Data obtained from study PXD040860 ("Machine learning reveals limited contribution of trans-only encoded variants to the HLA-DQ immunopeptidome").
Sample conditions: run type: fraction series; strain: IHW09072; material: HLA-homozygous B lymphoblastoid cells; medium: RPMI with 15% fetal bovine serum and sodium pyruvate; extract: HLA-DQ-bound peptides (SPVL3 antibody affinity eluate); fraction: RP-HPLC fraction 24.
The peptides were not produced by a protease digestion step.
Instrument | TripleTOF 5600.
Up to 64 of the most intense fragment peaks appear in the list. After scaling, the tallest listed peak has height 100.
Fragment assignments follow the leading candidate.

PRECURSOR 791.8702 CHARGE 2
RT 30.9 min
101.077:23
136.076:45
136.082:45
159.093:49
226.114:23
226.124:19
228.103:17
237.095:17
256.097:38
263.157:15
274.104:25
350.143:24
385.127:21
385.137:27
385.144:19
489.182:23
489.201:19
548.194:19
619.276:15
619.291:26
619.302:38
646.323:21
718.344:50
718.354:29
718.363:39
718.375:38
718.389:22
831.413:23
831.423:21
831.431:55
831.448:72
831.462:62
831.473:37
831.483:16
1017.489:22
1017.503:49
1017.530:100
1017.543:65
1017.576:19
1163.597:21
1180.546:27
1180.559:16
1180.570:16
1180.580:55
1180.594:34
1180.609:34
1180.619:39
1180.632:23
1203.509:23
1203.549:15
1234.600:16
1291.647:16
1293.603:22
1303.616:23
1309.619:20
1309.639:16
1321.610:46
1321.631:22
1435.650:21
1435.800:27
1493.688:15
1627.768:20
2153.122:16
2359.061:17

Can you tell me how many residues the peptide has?
It has 13 residues.

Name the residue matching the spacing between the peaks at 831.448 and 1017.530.
Peak-to-peak difference 186.082; matches tryptophan (W), residue mass 186.079.

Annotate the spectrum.
619.291 y5, 718.363 y6 +V, 831.448 y7 +I, 1017.530 y8 +W, 1180.594 y9 +Y, 1309.639 y10 +E, 274.104 b3 +DGT, 1234.600 b10, 1321.610 b11 +S, 646.323 y10-H2O^2, 256.097 b3-H2O, 385.137 b4-H2O, 548.194 b5-H2O, 1303.616 b11-H2O, 136.076 imm Y, 159.093 imm W

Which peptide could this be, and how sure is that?
DGTEYWIVRNSWG
Match confidence: confident
Not ruled out: none found

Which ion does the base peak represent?
Peak m/z 1017.530 -> y8: the last 8 residues (WIVRNSWG), charge 1+.

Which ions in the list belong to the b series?
b3, b10 and b11.

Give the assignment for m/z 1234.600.
The annotation at m/z 1234.600 is b10, which stands for the first 10 residues (DGTEYWIVRN), charge 1+.

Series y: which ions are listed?
y5, y6, y7, y8, y9 and y10.